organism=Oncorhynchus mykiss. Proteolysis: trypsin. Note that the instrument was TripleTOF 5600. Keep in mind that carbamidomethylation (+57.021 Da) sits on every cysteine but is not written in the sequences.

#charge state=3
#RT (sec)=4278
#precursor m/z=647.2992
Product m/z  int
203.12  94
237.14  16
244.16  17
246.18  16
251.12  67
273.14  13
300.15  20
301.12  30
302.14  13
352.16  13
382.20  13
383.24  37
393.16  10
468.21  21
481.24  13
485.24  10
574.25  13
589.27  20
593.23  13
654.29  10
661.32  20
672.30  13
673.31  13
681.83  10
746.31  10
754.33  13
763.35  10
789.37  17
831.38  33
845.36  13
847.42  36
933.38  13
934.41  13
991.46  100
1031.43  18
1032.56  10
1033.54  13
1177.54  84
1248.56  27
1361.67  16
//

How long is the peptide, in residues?
16 residues.

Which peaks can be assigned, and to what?
246.18 is y2, 383.24 is y3, 661.32 is y5, 847.42 is y6, 991.46 is y8, 1177.54 is y9, 589.27 is y9++, 1248.56 is y10, 1361.67 is y11, 831.38 is y14++, 393.16 is b3, 763.35 is b7, 481.24 is y4-NH3, 746.31 is b7-NH3, 251.12 is a2, 300.15 is int. GEL, 352.16 is int. DHV

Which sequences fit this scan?
FMNGELAWGSWYDHVK 99%

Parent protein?
Sulfotransferase (sult1st6, A0A8C7USR4), residues 176 to 191; it is shared, with other genes numbering 1.

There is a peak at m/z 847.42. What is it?
mz=847.42; ion=y6; description=the last 6 residues (WYDHVK), charge 1+